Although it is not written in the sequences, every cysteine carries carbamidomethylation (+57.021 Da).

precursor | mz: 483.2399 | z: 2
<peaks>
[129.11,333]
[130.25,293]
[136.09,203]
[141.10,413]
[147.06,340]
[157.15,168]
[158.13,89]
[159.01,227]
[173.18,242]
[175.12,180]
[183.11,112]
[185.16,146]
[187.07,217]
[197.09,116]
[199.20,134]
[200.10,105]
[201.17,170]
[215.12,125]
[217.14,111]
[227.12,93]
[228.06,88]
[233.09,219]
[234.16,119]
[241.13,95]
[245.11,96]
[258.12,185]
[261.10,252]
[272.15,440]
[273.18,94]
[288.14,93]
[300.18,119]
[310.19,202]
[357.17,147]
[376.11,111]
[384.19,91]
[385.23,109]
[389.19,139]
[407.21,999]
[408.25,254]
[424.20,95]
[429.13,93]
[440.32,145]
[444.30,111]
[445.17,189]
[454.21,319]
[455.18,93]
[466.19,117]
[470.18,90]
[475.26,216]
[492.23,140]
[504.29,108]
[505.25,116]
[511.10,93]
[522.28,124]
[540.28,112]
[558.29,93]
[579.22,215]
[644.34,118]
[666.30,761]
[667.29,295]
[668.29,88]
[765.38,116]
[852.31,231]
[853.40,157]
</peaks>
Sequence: LWSGDPYK (secure)
Calculated mass: 964.4654 Da; Precursor mass error: -0.2 ppm; Intensity explained: 43%; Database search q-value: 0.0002; Stretches of unproven order: none
Labelled peaks:
129.11,y1-H2O
136.09,imm Y
147.06,y1
159.01,imm W
272.15,a2
300.18,b2
310.19,y2
389.19,y3-H2O
407.21,y3
408.25,y3 13C
505.25,y4-NH3
522.28,y4
579.22,y5
666.30,y6
667.29,y6 13C
852.31,y7
853.40,y7 13C

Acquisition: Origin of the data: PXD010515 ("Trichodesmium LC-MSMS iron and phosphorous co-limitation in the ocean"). The sample analysed here came from Trichodesmium erythraeum IMS101. Sample conditions: strain: IMS101. Digested with trypsin. Instrument | Orbitrap Fusion. Fragment tolerance: 0.5 m/z.